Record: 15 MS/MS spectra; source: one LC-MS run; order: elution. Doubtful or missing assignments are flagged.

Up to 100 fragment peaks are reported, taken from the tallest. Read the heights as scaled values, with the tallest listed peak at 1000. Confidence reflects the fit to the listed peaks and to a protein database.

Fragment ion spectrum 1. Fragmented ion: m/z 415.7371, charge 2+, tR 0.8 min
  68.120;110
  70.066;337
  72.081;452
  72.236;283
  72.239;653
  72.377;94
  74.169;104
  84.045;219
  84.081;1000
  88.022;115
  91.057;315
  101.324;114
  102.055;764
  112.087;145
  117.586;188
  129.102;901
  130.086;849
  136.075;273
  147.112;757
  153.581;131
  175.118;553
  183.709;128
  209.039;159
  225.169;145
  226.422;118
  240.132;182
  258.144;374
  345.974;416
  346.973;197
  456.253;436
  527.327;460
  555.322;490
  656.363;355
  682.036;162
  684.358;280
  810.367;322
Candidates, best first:
#1 KEPVTTR	0.25
#2 RIEGVEK	0.25
The fragments do not clearly separate these candidates.
Observed mass: 829.460 Da
Peaks accounted for under the best match: 70.066 -> imm. P | 72.081 -> imm. V | 84.045 -> imm. E-H2O | 84.081 -> imm. K-NH3 | 102.055 -> imm. E | 112.087 -> imm. R-NH3 | 175.118 -> y(1) | 240.132 -> b(2)-H2O | 258.144 -> b(2) | 555.322 -> b(5) | 656.363 -> b(6) | 684.358 -> y(6)-H2O

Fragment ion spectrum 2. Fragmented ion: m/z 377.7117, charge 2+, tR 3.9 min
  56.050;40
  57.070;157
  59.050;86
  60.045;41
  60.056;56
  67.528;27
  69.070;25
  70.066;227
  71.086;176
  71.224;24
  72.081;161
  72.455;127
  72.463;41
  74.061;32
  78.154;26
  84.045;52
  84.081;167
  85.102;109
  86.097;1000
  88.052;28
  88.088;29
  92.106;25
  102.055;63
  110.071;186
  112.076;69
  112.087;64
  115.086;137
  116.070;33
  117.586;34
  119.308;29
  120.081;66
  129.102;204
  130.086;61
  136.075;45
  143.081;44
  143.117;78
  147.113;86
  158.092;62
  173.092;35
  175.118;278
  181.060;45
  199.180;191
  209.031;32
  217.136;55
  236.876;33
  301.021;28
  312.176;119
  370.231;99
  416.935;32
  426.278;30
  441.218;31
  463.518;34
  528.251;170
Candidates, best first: unassigned
Observed mass: 753.409 Da

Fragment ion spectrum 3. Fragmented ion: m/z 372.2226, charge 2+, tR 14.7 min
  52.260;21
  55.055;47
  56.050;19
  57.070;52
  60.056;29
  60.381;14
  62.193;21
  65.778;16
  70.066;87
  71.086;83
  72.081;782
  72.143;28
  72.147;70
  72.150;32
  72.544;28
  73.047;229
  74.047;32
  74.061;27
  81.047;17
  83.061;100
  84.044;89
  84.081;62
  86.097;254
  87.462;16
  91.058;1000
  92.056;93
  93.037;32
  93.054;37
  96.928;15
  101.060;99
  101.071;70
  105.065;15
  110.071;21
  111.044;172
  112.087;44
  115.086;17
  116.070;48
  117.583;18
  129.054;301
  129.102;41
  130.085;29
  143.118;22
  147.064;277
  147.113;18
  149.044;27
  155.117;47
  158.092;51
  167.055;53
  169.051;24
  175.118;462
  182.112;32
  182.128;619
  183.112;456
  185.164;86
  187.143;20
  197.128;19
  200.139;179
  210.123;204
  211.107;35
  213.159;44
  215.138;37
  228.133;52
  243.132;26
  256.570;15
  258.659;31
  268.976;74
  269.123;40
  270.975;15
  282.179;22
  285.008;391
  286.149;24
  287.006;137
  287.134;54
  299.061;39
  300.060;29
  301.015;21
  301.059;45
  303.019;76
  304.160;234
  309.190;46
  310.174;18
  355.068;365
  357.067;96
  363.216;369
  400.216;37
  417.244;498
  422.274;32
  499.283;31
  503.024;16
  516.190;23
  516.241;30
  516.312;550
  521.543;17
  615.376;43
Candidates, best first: no confident match
Observed mass: 742.431 Da

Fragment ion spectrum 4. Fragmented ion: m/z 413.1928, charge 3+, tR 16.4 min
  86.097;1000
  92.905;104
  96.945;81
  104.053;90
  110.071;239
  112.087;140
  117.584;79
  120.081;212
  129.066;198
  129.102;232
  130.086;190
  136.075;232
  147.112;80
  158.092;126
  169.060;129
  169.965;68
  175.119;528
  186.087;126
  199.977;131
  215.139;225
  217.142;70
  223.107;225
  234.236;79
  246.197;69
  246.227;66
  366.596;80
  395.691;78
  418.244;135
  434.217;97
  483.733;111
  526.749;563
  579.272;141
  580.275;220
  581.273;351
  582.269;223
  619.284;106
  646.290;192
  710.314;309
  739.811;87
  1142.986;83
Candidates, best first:
#1 GQANRMEEFR	0.60
#2 GQSYRPDC(+57.02)VR	0.15
The fragments do not clearly separate these candidates.
Observed mass: 1236.557 Da
Peaks accounted for under the best match: 104.053 -> imm. M | 112.087 -> imm. R-NH3 | 120.081 -> imm. F | 158.092 -> a(2) | 169.060 -> b(2)-NH3 | 175.119 -> y(1) | 186.087 -> b(2) | 434.217 -> y(6)++ | 526.749 -> y(8)++ | 580.275 -> y(4) | 582.269 -> y(9)-NH3++

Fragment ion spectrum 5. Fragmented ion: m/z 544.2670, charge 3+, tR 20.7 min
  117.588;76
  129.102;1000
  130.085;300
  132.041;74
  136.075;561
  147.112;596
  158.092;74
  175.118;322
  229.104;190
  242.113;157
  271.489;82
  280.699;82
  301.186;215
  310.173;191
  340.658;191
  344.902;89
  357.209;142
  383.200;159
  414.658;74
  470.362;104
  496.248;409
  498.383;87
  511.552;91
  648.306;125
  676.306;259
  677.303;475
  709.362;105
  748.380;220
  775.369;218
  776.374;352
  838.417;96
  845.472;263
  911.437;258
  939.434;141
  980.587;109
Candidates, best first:
#1 AGGKHNDLENVGYTR	0.90
Chemical formula: C68H107N23O24 | Precursor error: -4.1 ppm | Observed mass: 1629.779 Da
Peaks accounted for: 136.075 -> imm. Y | 158.092 -> a(3) | 175.118 -> y(1) | 340.658 -> b(7)++ | 496.248 -> y(4) | 709.362 -> y(6) | 775.369 -> b(8)-H2O | 776.374 -> b(8)-NH3 | 838.417 -> y(7)

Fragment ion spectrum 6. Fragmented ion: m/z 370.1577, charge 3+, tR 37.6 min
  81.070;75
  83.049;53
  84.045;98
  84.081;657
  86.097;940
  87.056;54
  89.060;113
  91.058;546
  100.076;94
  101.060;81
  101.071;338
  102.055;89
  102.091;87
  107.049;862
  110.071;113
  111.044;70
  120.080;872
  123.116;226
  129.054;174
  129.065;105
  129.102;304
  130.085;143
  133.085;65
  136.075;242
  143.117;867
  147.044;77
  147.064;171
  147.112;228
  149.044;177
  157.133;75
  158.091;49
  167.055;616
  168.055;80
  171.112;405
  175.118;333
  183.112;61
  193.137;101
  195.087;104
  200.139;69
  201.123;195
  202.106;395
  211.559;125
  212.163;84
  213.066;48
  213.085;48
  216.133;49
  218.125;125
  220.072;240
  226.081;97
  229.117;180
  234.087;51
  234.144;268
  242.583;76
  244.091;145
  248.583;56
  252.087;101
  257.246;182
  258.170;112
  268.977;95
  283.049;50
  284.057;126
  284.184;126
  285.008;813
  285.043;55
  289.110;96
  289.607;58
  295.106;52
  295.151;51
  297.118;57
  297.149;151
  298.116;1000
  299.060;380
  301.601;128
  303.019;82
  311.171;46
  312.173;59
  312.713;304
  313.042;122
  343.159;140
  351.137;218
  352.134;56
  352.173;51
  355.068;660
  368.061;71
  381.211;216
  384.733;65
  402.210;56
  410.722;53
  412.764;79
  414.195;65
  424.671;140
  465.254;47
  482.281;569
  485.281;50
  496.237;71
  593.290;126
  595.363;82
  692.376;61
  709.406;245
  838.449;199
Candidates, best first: unknown
Observed mass: 1107.451 Da

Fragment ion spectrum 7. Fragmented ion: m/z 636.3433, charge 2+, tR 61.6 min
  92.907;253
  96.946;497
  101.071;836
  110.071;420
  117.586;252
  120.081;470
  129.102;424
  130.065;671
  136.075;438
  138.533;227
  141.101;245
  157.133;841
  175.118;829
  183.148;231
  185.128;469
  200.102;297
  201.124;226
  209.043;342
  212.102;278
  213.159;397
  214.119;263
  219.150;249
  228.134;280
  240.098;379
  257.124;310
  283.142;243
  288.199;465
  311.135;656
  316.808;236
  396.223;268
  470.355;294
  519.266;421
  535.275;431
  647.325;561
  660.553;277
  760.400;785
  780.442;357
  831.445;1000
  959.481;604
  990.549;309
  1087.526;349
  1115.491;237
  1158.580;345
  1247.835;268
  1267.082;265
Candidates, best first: no confident match
Observed mass: 1270.672 Da

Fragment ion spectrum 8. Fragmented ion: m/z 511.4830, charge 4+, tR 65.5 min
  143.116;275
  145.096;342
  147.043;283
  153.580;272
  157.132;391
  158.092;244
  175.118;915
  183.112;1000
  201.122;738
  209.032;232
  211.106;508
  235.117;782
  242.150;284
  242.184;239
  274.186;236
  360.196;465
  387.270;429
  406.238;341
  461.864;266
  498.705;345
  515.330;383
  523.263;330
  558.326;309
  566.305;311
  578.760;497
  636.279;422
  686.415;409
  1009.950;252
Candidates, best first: unknown
Observed mass: 2041.903 Da

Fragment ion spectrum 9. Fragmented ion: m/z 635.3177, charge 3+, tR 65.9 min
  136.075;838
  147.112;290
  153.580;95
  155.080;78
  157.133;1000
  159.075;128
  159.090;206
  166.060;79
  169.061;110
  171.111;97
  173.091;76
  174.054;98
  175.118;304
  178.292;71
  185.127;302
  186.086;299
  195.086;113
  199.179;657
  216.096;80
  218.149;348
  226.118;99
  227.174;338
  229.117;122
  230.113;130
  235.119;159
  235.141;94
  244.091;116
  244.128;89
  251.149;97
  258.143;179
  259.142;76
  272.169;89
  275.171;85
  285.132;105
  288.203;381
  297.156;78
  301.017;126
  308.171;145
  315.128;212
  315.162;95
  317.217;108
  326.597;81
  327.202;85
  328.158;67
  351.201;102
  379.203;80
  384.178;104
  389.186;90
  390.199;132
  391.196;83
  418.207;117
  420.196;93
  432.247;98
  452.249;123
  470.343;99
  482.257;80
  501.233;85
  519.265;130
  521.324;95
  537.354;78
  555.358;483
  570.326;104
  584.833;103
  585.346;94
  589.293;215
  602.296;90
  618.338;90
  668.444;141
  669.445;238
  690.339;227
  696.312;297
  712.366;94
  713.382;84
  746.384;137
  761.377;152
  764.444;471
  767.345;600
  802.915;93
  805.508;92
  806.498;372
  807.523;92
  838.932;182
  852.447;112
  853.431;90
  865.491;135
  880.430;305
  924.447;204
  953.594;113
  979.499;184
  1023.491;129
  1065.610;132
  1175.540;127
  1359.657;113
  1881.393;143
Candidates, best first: unknown
Observed mass: 1902.931 Da

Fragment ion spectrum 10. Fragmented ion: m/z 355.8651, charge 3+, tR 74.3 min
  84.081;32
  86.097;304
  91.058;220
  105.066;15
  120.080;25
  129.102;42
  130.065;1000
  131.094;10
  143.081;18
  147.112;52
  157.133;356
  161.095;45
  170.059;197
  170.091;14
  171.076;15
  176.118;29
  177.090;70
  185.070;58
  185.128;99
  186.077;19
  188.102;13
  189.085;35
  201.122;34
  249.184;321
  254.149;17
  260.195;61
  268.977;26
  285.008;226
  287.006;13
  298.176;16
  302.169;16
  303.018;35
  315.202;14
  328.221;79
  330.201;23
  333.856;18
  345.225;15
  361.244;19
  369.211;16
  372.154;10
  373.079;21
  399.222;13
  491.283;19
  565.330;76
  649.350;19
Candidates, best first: no confident match
Observed mass: 1064.573 Da

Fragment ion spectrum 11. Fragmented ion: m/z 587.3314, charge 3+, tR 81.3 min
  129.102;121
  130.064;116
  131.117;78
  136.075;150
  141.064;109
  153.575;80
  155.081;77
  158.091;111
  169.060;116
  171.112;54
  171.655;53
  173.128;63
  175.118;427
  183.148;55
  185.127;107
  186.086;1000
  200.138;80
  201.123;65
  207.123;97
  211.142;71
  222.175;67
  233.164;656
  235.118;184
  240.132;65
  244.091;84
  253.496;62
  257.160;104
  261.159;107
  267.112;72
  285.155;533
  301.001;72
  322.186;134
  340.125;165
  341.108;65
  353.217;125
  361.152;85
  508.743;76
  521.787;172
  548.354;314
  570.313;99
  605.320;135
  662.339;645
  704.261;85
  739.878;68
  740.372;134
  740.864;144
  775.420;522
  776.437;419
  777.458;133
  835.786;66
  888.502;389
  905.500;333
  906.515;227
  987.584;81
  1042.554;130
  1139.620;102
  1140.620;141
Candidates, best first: no reliable match
Observed mass: 1758.972 Da
Part of the spectrum fits: ANVILGPWFR, 2+, precursor 586.83. Ions: 175.118 -> y(1) | 186.086 -> b(2) | 285.155 -> b(3) | 322.186 -> y(2) | 605.320 -> y(4) | 662.339 -> y(5) | 775.420 -> y(6) | 987.584 -> y(8)

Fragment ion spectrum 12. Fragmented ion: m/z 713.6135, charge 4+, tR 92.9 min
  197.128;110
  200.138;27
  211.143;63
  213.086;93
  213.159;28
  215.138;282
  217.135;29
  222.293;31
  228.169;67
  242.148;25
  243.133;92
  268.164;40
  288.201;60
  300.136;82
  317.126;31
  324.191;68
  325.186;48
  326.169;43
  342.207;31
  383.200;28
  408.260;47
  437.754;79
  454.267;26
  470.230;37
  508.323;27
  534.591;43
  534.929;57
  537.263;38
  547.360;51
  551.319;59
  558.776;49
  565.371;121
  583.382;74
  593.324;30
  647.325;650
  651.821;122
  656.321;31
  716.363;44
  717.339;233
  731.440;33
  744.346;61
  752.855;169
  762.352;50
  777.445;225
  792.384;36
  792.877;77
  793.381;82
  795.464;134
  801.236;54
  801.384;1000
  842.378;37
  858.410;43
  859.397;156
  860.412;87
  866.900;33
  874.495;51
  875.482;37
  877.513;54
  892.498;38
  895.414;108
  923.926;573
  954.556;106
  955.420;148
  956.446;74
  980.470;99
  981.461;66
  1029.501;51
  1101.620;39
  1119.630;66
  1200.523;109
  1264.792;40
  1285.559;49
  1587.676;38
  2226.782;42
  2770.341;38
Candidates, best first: unidentified
Observed mass: 2850.425 Da

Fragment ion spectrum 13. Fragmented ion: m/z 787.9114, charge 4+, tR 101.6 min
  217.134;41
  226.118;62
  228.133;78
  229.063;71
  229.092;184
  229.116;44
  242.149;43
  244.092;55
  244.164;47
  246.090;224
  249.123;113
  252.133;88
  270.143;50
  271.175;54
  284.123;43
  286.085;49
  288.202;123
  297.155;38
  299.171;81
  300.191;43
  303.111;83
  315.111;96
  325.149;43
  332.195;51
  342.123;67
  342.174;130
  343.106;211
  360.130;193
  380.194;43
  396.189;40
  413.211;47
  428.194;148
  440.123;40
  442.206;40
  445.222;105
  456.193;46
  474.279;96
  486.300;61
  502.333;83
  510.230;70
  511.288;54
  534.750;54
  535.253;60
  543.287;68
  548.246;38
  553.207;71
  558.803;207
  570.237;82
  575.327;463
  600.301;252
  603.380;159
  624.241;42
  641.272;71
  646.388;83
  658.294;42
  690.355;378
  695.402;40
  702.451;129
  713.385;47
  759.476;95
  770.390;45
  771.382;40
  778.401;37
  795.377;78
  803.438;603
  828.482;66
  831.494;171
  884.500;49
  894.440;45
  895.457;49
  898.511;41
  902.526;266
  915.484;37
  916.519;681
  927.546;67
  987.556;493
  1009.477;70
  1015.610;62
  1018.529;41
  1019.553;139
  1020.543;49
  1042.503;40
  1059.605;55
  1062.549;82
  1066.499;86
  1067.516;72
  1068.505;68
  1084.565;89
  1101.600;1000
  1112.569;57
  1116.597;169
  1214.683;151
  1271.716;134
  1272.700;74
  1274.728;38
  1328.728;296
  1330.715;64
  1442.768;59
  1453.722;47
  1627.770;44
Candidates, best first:
#1 GPHRVSREFPATIQANENELAEVTTLIR	0.90
Chemical formula: C136H222N42O44 | Precursor error: -8.3 ppm | Observed mass: 3147.616 Da
Peaks accounted for: 271.175 -> y(2)-NH3 | 288.202 -> y(2) | 502.333 -> y(4) | 603.380 -> y(5) | 702.451 -> y(6) | 778.401 -> y(14)-NH3++ | 831.494 -> y(7) | 902.526 -> y(8) | 1015.610 -> y(9) | 1067.516 -> b(19)++
Likely co-fragmented peptide: MNGGINALLDTWIR, 2+, precursor 787.41. Ions: 246.090 -> b(2) | 303.111 -> b(3) | 360.130 -> b(4) | 474.279 -> y(3) | 575.327 -> y(4) | 658.294 -> b(7) | 690.355 -> y(5) | 771.382 -> b(8) | 803.438 -> y(6) | 916.519 -> y(7) | 987.556 -> y(8) | 1101.600 -> y(9) | 1214.683 -> y(10) | 1328.728 -> y(12) | 1442.768 -> y(13)

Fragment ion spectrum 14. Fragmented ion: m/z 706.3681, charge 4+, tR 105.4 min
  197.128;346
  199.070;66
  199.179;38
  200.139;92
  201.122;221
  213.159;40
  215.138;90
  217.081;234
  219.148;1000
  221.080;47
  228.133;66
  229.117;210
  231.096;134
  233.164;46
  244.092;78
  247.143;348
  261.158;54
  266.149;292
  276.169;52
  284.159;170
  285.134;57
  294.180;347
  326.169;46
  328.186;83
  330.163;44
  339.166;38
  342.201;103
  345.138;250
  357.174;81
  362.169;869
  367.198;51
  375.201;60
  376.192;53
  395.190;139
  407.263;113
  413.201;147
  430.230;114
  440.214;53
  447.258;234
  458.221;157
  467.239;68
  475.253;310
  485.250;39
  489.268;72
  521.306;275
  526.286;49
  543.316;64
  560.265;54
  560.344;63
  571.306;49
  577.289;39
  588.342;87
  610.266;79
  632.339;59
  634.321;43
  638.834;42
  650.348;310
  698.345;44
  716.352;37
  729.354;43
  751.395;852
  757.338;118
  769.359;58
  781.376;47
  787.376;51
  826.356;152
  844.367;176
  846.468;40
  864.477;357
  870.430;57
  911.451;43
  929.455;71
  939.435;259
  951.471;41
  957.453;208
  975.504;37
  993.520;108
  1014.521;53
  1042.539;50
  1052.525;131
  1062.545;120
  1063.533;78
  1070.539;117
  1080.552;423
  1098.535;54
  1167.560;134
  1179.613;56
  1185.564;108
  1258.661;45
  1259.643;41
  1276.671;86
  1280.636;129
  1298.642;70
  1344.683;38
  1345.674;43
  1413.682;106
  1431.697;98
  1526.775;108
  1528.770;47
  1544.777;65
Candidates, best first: unidentified
Observed mass: 2821.443 Da

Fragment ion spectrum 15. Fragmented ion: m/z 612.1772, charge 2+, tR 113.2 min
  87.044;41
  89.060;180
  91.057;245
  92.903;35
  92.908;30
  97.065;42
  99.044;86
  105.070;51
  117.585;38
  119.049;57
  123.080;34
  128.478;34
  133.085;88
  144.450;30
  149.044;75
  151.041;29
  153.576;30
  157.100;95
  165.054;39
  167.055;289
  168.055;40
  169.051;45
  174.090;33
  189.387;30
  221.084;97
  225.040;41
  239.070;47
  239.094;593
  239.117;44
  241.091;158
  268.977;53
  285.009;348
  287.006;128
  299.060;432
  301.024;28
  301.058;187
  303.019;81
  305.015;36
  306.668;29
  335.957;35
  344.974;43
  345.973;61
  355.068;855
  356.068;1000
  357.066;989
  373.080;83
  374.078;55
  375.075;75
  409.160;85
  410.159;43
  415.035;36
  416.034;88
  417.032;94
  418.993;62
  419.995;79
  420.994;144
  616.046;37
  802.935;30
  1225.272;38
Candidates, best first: none found
Observed mass: 1222.340 Da

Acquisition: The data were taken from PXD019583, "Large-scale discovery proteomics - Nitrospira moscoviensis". Material from Nitrospira moscoviensis was analysed. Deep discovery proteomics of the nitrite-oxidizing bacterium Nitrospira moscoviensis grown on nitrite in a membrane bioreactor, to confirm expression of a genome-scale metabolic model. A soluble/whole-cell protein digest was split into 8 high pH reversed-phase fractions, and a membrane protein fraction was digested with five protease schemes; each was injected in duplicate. The sample: run type: fraction series; strain: M-1; genome: NZ_CP011801.1; material: cells; medium: NOB mineral salts medium with nitrite; setting: membrane bioreactor, steady state; extract: soluble protein fraction, high pH reversed-phase fractionated; fraction: high pH fraction 8. Peptides were generated by digestion with trypsin. Data acquired on Q Exactive.